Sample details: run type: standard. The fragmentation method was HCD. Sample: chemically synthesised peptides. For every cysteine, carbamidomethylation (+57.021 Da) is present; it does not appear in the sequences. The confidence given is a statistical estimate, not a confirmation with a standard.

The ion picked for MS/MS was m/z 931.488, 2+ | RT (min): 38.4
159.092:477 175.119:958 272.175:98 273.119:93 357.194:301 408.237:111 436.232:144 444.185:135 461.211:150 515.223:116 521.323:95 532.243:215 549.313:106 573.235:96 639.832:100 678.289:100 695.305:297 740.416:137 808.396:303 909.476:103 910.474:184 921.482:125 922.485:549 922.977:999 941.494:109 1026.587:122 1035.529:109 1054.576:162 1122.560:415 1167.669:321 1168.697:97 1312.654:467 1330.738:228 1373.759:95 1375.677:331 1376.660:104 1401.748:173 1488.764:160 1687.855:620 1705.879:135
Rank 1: VAWLNRSNILYAGNDR (near certain)
Modifications: none; Chemical formula: C82H128N26O24; Monoisotopic mass: 1860.9595 Da; Precursor neutral mass: 1860.961 Da
What each peak is: imm W at 159.092; y1 at 175.119; y2-NH3 at 273.119; b3 at 357.194; y4-NH3 at 444.185; y4 at 461.211; y5-NH3 at 515.223; y5 at 532.243; y11++ at 639.832; y6-NH3 at 678.289; y6 at 695.305; b6 at 740.416; y7 at 808.396; y8 at 921.482; p-H2O++ at 922.485; p-NH3++ at 922.977; b8 at 941.494; a9 at 1026.587; y9 at 1035.529; b9 at 1054.576; y10 at 1122.560; b10 at 1167.669; b11 at 1330.738; y12-NH3 at 1375.677; b12 at 1401.748; y13-NH3 at 1488.764; b15 at 1687.855